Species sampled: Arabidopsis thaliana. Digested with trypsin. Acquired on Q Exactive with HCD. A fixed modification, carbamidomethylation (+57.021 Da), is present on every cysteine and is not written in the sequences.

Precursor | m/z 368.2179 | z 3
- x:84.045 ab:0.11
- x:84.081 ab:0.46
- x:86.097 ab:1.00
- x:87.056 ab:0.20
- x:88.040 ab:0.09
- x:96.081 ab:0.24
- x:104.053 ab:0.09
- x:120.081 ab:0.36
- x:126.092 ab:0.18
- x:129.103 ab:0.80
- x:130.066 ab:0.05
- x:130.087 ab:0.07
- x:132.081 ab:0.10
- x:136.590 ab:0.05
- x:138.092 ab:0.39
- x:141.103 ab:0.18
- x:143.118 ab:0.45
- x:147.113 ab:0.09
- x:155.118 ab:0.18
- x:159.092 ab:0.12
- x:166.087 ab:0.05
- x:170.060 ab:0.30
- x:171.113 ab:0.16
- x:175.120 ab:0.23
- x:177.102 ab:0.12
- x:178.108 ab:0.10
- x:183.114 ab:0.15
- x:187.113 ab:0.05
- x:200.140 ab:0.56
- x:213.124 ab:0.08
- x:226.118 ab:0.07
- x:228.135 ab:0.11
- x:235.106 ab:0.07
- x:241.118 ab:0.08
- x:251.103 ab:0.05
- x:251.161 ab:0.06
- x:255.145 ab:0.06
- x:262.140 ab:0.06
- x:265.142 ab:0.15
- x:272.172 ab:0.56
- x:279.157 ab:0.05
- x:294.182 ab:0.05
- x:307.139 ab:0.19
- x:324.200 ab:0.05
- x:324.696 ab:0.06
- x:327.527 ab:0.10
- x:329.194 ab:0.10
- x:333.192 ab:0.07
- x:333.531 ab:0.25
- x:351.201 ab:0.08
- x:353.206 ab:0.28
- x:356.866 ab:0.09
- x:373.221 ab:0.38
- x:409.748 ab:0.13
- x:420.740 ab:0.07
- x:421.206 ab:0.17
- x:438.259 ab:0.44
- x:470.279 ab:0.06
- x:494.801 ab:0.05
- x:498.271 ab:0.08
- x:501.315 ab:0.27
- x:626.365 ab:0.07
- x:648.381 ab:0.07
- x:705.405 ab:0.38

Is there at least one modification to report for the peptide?
No modifications to list.

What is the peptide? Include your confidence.
1) NIGLGFKTPR (very strong, 99%)

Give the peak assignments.
86.097 [imm. L/I]; 200.140 [a2]; 272.172 [y2]; 84.081 [imm. K-NH3]; 143.118 [int IG-CO]; 438.259 [y8^2]; 373.221 [y3]; 705.405 [y6]; 120.081 [imm. F]; 353.206 [y6^2]; 501.315 [y4]; 175.120 [y1]; 87.056 [a1]; 171.113 [int IG]; 409.748 [y7^2]; 228.135 [b2]; 178.108 [y3-H2O^2]; 333.192 [int GFK]; 648.381 [y5]; 324.696 [y5^2]; 255.145 [y2-NH3]; 251.161 [y4^2]; 187.113 [y3^2]; 494.801 [y9^2]; 136.590 [y2^2]

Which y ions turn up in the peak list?
y1, y2, y3, y4, y5, y6, y7, y8 and y9.

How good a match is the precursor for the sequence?
That is an error of +2.2 ppm, since the calculated m/z is 368.2171.